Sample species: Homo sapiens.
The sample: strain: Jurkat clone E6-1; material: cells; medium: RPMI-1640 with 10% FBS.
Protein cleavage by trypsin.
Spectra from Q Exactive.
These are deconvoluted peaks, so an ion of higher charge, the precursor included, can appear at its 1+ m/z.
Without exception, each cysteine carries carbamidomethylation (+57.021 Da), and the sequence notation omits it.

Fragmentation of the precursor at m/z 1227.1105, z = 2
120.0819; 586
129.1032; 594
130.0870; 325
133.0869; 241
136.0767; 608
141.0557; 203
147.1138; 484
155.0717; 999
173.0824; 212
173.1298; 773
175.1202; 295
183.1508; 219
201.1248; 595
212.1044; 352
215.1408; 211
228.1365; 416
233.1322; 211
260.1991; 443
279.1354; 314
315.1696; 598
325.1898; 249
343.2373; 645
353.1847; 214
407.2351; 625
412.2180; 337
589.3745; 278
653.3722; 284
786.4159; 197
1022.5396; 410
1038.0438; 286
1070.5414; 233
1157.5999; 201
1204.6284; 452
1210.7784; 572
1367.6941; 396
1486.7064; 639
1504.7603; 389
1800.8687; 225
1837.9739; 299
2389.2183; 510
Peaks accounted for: 147.1138 (y1); 260.1991 (y2); 407.2351 (y3); 653.3722 (y5); 201.1248 (b2); 315.1696 (b3); 412.2180 (b4); 786.4159 (b8); 1022.5396 (b10); 1800.8687 (b17); 129.1032 (y1-H2O); 130.0870 (y1-NH3); 343.2373 (y3-CH4SO); 589.3745 (y5-CH4SO); 1204.6284 (y11-CH4SO); 1367.6941 (y12-CH4SO); 1504.7603 (y13-CH4SO); 173.1298 (a2); 212.1044 (internal NP); 228.1365 (internal IN); 325.1898 (internal INP); 120.0819 (imm(F)); 136.0767 (imm(Y))
Candidates:
1. SINPLGGFVHYGEVTNDFVM[Oxidation]LK - 90%
Modified residues: oxidation on M20
Calculated monoisotopic mass: 2452.2097 Da
Mass error: -1.3 ppm
Matched intensity: 64%
Bond coverage: 9 of 21
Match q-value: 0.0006
Protein match: Large ribosomal subunit protein uL3 (RPL3, P39023)
Location: 313-334
Protein's organism: Homo sapiens
Observed mass: 2452.206 Da
Stretches of unproven order: S1-I2, L5-F8, V9-H10, Y11-D17, F18-V19